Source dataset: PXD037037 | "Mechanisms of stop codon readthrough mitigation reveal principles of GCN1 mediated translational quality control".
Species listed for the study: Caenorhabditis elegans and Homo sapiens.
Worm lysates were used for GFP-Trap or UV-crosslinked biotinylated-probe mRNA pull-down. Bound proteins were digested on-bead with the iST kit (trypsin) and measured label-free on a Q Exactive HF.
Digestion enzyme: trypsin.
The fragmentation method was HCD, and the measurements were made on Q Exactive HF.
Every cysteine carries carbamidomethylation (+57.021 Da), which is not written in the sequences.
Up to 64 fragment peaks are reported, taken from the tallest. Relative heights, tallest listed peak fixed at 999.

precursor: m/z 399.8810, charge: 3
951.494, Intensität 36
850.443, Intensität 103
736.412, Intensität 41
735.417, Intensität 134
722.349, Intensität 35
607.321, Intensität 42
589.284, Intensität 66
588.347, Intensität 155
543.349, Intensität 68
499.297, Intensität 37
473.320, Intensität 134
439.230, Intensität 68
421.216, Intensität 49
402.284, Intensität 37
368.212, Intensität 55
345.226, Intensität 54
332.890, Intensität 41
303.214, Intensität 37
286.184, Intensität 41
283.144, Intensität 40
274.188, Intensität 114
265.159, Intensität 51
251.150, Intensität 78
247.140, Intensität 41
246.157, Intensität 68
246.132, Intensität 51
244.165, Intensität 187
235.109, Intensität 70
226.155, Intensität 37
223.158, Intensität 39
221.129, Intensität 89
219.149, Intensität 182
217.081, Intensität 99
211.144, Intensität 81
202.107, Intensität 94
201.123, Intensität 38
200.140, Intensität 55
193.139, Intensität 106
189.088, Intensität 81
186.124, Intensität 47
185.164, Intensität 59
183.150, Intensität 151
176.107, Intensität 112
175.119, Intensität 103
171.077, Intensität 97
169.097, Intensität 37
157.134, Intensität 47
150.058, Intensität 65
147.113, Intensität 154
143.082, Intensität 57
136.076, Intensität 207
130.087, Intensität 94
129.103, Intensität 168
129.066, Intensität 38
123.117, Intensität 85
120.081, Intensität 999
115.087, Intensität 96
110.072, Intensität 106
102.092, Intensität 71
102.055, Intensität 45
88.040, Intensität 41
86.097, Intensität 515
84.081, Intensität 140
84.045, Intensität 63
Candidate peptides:
1. VFTDFDAVRK (0.99)
Modified residues: none
Error: +1.8 ppm
Intensity explained: 39%
Cleavages seen: 8 of 9
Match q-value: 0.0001
Measured neutral mass: 1196.621 Da
Ion assignments: y1 = 147.113, y2 = 303.214, y3 = 402.284, y4 = 473.320, y5 = 588.347, y6 = 735.417, y6(2+) = 368.212, y7 = 850.443, y8 = 951.494, y1-H2O = 129.103, y1-NH3 = 130.087, y2-NH3 = 286.184, a2 = 219.149, imm(K-NH3) = 84.081, imm(D) = 88.040, imm(F) = 120.081